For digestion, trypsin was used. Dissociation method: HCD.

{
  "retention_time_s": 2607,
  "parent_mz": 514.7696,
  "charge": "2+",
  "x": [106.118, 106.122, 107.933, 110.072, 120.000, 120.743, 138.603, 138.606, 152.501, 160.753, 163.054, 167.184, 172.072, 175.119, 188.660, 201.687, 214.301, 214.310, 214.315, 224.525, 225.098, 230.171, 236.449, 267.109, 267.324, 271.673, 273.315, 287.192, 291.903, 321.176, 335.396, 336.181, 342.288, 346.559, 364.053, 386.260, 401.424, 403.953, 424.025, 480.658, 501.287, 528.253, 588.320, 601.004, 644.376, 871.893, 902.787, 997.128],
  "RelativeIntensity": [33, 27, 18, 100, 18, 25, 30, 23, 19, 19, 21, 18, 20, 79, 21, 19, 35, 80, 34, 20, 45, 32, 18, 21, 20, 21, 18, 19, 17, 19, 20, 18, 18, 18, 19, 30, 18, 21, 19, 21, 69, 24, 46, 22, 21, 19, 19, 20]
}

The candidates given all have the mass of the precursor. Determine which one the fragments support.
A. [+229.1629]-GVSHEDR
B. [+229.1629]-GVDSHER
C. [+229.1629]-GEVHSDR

B, i.e. [+229.1629]-GVDSHER.

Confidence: 0.95
Ions assigned:
175.12  y1
528.25  y4
287.19  b1
386.26  b2
501.29  b3
588.32  b4
110.07  imm(H)
230.17  cleaved tag